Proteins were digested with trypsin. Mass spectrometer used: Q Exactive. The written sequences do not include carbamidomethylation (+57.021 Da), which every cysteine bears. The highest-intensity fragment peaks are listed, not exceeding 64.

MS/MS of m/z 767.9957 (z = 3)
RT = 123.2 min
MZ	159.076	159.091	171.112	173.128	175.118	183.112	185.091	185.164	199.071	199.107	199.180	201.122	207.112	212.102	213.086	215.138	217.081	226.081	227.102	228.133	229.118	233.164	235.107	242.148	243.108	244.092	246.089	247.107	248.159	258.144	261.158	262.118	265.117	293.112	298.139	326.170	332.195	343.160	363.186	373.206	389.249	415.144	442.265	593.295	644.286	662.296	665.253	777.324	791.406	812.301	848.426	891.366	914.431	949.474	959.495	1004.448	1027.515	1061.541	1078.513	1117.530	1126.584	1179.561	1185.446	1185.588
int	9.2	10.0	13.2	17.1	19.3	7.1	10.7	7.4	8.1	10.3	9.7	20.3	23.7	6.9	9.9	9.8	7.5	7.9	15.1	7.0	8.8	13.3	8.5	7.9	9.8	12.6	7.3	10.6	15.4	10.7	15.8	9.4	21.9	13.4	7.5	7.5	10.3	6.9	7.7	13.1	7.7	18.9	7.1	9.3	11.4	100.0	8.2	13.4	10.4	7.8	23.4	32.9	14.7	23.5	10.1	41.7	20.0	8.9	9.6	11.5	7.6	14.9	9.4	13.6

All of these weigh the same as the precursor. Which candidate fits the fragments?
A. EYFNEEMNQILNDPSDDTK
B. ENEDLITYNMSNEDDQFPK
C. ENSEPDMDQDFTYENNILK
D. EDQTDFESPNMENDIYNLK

Choose A, EYFNEEMNQILNDPSDDTK. b and y ions matched in the spectrum: 10 for A, 1 for B, 1 for C and 0 for D.

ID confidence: 99%
Fragment ions: y(2) (248.159); y(3) (363.186); y(6) (662.296); y(7) (777.324); y(8) (891.366); y(9) (1004.448); y(10) (1117.530); b(2) (293.112); b(6) (812.301); b(9) (1185.446); y(6)-H2O (644.286); b(5)-H2O (665.253); a(2) (265.117); internal-LND (343.160); internal-DPSD (415.144)